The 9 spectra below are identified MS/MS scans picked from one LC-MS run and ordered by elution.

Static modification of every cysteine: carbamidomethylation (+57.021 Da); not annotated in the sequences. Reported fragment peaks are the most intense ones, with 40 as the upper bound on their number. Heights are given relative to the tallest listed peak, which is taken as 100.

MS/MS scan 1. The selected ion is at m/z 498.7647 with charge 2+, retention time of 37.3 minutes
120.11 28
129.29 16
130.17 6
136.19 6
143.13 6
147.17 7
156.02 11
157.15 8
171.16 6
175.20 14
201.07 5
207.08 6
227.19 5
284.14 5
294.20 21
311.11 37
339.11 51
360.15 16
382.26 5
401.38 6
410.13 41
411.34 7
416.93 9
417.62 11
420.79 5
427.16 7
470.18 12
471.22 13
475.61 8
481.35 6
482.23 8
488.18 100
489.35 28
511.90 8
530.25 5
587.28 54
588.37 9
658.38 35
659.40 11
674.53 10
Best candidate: (pyro)-QNIAVQNAR [almost certain, 99%]
Backbone bonds with an ion: 5 of 8
Annotation:
120.11 28 none
129.29 16 none
130.17 6 none
136.19 6 none
143.13 6 none
147.17 7 none
156.02 11 none
157.15 8 none
171.16 6 none
175.20 14 y1
201.07 5 none
207.08 6 none
227.19 5 none
284.14 5 none
294.20 21 y5 2+
311.11 37 a3
339.11 51 b3
360.15 16 y3
382.26 5 none
401.38 6 none
410.13 41 b4
411.34 7 none
416.93 9 none
417.62 11 none
420.79 5 none
427.16 7 none
470.18 12 y4-H2O
471.22 13 y4-NH3
475.61 8 none
481.35 6 none
482.23 8 none
488.18 100 y4
489.35 28 y4 iso1
511.90 8 none
530.25 5 none
587.28 54 y5
588.37 9 y5 iso1
658.38 35 y6
659.40 11 y6 iso1
674.53 10 none

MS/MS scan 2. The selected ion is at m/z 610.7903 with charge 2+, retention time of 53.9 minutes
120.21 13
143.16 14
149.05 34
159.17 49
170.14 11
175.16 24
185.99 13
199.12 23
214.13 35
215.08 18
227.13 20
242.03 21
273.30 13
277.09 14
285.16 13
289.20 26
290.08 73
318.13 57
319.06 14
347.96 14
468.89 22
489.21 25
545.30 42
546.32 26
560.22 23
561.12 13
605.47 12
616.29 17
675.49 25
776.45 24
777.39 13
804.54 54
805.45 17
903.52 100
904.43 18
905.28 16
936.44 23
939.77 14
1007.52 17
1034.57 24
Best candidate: WMVEDASLNR [almost certain, 99%]
Backbone bonds with an ion: 7 of 9
Annotation:
120.21 13 none
143.16 14 none
149.05 34 none
159.17 49 none
170.14 11 none
175.16 24 y1
185.99 13 none
199.12 23 none
214.13 35 none
215.08 18 none
227.13 20 none
242.03 21 none
273.30 13 none
277.09 14 none
285.16 13 none
289.20 26 y2
290.08 73 a2
318.13 57 b2
319.06 14 none
347.96 14 none
468.89 22 none
489.21 25 y4
545.30 42 none
546.32 26 b4
560.22 23 none
561.12 13 none
605.47 12 none
616.29 17 none
675.49 25 y6
776.45 24 none
777.39 13 none
804.54 54 y7
805.45 17 y7 iso1
903.52 100 y8
904.43 18 y8 iso1
905.28 16 none
936.44 23 none
939.77 14 none
1007.52 17 none
1034.57 24 y9

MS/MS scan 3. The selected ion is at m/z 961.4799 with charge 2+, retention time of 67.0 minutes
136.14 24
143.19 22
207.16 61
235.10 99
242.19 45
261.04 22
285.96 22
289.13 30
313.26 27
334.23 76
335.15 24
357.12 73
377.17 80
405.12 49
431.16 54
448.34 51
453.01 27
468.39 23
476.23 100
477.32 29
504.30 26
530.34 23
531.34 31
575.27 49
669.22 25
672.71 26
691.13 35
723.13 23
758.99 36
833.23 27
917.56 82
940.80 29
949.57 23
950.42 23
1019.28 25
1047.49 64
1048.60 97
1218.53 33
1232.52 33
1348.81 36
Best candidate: AYVAAVDGQPTDTFEPLK [almost certain, 99%]
Backbone bonds with an ion: 9 of 17
Annotation:
136.14 24 imm. Y
143.19 22 none
207.16 61 a2
235.10 99 b2
242.19 45 y2-H2O
261.04 22 none
285.96 22 none
289.13 30 none
313.26 27 none
334.23 76 b3
335.15 24 none
357.12 73 y3
377.17 80 a4
405.12 49 b4
431.16 54 none
448.34 51 none
453.01 27 none
468.39 23 none
476.23 100 b5
477.32 29 b5 iso1
504.30 26 none
530.34 23 none
531.34 31 none
575.27 49 b6
669.22 25 none
672.71 26 none
691.13 35 none
723.13 23 none
758.99 36 none
833.23 27 none
917.56 82 none
940.80 29 none
949.57 23 none
950.42 23 y8
1019.28 25 none
1047.49 64 y9
1048.60 97 none
1218.53 33 none
1232.52 33 y11
1348.81 36 none

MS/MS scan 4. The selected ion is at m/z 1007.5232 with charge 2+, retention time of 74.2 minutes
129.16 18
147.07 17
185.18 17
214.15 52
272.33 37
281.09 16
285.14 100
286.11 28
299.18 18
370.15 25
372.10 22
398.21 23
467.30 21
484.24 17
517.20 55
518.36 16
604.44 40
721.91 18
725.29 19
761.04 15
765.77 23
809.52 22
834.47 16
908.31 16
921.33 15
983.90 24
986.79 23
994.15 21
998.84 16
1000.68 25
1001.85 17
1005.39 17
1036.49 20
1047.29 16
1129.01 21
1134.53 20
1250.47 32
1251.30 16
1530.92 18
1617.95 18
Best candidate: VNAISPGEIDTSILSPGTDK [highly likely, 90%]
Backbone bonds with an ion: 6 of 19
Annotation:
129.16 18 y1-H2O
147.07 17 y1
185.18 17 none
214.15 52 b2
272.33 37 none
281.09 16 none
285.14 100 b3
286.11 28 none
299.18 18 none
370.15 25 a4
372.10 22 none
398.21 23 b4
467.30 21 b5-H2O
484.24 17 none
517.20 55 y5
518.36 16 y5 iso1
604.44 40 y6
721.91 18 none
725.29 19 none
761.04 15 none
765.77 23 none
809.52 22 none
834.47 16 none
908.31 16 none
921.33 15 none
983.90 24 none
986.79 23 none
994.15 21 none
998.84 16 prec-H2O 2+
1000.68 25 none
1001.85 17 none
1005.39 17 none
1036.49 20 none
1047.29 16 none
1129.01 21 none
1134.53 20 none
1250.47 32 none
1251.30 16 none
1530.92 18 none
1617.95 18 none

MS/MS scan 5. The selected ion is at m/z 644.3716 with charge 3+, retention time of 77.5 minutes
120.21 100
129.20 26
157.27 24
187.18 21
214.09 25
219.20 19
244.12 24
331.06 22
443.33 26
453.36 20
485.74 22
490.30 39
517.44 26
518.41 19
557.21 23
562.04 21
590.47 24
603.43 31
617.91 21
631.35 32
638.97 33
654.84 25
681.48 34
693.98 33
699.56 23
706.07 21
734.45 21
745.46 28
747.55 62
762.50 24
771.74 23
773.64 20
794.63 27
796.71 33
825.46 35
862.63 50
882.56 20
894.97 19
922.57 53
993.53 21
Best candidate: KPLVTAALGAFDGSLTTIR [almost certain, 99%]
Backbone bonds with an ion: 7 of 18
Annotation:
120.21 100 imm. F
129.20 26 none
157.27 24 y1-H2O
187.18 21 none
214.09 25 none
219.20 19 none
244.12 24 none
331.06 22 none
443.33 26 none
453.36 20 none
485.74 22 none
490.30 39 y4
517.44 26 none
518.41 19 none
557.21 23 none
562.04 21 none
590.47 24 none
603.43 31 y5
617.91 21 none
631.35 32 none
638.97 33 none
654.84 25 none
681.48 34 b7
693.98 33 none
699.56 23 none
706.07 21 none
734.45 21 none
745.46 28 none
747.55 62 y7 or y15 2+
762.50 24 none
771.74 23 none
773.64 20 none
794.63 27 b8
796.71 33 y16 2+
825.46 35 none
862.63 50 y8
882.56 20 none
894.97 19 none
922.57 53 b10
993.53 21 none

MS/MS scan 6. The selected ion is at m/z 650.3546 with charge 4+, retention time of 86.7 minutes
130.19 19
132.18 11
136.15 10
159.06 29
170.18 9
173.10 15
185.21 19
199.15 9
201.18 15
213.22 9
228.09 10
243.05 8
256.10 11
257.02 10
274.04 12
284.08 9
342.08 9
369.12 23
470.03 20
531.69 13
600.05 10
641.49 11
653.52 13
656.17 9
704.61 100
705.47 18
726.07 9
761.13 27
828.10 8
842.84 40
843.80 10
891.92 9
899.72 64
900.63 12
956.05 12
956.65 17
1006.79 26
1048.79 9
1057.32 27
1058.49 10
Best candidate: WSIVTTLNYLPHDREVDIVLSK [highly likely, 90%]
Backbone bonds with an ion: 9 of 21
Annotation:
130.19 19 none
132.18 11 none
136.15 10 imm. Y
159.06 29 imm. W
170.18 9 none
173.10 15 none
185.21 19 none
199.15 9 none
201.18 15 none
213.22 9 none
228.09 10 none
243.05 8 none
256.10 11 b2-H2O
257.02 10 none
274.04 12 b2
284.08 9 none
342.08 9 none
369.12 23 b3-H2O
470.03 20 y12 3+
531.69 13 none
600.05 10 y15 3+
641.49 11 none
653.52 13 none
656.17 9 y11 2+
704.61 100 y12 2+
705.47 18 none
726.07 9 none
761.13 27 y13 2+
828.10 8 none
842.84 40 y14 2+
843.80 10 none
891.92 9 none
899.72 64 y15 2+
900.63 12 none
956.05 12 y16 2+
956.65 17 none
1006.79 26 y17 2+
1048.79 9 none
1057.32 27 y18 2+
1058.49 10 none

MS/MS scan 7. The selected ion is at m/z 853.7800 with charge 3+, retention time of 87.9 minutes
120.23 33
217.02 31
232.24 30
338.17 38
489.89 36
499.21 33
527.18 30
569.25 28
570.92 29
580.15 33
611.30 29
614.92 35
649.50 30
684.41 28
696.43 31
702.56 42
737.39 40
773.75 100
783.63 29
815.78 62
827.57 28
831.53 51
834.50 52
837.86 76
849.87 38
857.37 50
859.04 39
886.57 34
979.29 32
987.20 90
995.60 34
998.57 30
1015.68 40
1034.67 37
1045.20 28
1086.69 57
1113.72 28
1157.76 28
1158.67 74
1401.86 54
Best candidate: DIRGNKPVDYPFAAEIADDILAR [highly likely, 90%]
Backbone bonds with an ion: 9 of 22
Annotation:
120.23 33 imm. F
217.02 31 none
232.24 30 none
338.17 38 none
489.89 36 none
499.21 33 none
527.18 30 none
569.25 28 none
570.92 29 none
580.15 33 none
611.30 29 none
614.92 35 none
649.50 30 none
684.41 28 b6
696.43 31 none
702.56 42 y6
737.39 40 b13 2+
773.75 100 none
783.63 29 none
815.78 62 y22 3+
827.57 28 none
831.53 51 none
834.50 52 none
837.86 76 b15 2+
849.87 38 none
857.37 50 none
859.04 39 none
886.57 34 y8
979.29 32 none
987.20 90 b18 2+
995.60 34 b9
998.57 30 y9-NH3
1015.68 40 y9
1034.67 37 none
1045.20 28 none
1086.69 57 y10
1113.72 28 none
1157.76 28 y11 or b21 2+
1158.67 74 b10
1401.86 54 y13

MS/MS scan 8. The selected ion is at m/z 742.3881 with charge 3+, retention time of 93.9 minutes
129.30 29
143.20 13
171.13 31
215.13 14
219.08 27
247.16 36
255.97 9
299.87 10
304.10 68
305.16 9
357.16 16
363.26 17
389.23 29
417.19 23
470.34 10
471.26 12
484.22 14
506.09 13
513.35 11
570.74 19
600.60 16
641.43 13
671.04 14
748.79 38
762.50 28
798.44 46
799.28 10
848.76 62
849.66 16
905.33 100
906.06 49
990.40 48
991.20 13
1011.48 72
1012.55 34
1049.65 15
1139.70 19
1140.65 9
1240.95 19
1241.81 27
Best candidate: DMGILTVGVVTKPFQFEGMR [highly likely, 90%]
Backbone bonds with an ion: 8 of 19
Annotation:
129.30 29 none
143.20 13 none
171.13 31 none
215.13 14 none
219.08 27 a2
247.16 36 b2
255.97 9 none
299.87 10 none
304.10 68 b3
305.16 9 none
357.16 16 none
363.26 17 y3
389.23 29 a4
417.19 23 b4
470.34 10 none
471.26 12 none
484.22 14 none
506.09 13 none
513.35 11 none
570.74 19 y9 2+
600.60 16 none
641.43 13 y17 3+
671.04 14 none
748.79 38 y13 2+
762.50 28 none
798.44 46 none
799.28 10 none
848.76 62 y15 2+
849.66 16 none
905.33 100 y16 2+
906.06 49 none
990.40 48 y18 2+
991.20 13 none
1011.48 72 y8
1012.55 34 y8 iso1
1049.65 15 none
1139.70 19 y9
1140.65 9 y9 iso1
1240.95 19 none
1241.81 27 none

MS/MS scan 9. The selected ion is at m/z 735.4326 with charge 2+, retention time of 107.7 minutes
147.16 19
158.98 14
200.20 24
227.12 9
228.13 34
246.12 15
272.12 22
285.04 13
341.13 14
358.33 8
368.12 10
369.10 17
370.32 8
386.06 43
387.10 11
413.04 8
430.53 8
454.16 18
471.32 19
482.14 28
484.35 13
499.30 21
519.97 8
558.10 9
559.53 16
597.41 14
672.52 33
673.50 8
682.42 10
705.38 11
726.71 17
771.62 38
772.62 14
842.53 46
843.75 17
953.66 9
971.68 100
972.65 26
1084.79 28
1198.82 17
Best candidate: TGLNIEAVLEAIVK [almost certain, 99%]
Backbone bonds with an ion: 11 of 13
Annotation:
147.16 19 y1
158.98 14 b2
200.20 24 none
227.12 9 none
228.13 34 y2-H2O
246.12 15 y2
272.12 22 b3
285.04 13 none
341.13 14 none
358.33 8 a4
368.12 10 b4-H2O
369.10 17 b4-NH3
370.32 8 none
386.06 43 b4
387.10 11 b4 iso1
413.04 8 y8-H2O 2+
430.53 8 y4
454.16 18 none
471.32 19 a5
482.14 28 b5-NH3
484.35 13 none
499.30 21 b5
519.97 8 none
558.10 9 none
559.53 16 y5
597.41 14 none
672.52 33 y6
673.50 8 y6 iso1
682.42 10 b7-NH3
705.38 11 none
726.71 17 prec-H2O 2+
771.62 38 y7
772.62 14 y7 iso1
842.53 46 y8
843.75 17 none
953.66 9 y9-H2O
971.68 100 y9
972.65 26 y9 iso1
1084.79 28 y10
1198.82 17 y11

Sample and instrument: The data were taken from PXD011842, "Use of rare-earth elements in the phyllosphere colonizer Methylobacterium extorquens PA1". The sample was taken from Methylorubrum extorquens PA1. Recorded for this sample: strain: PA1; material: bacterial cells. Proteolysis was carried out with trypsin. Fragmentation: HCD; instrument: Orbitrap Fusion. Fragment m/z values are accurate only to about 0.5.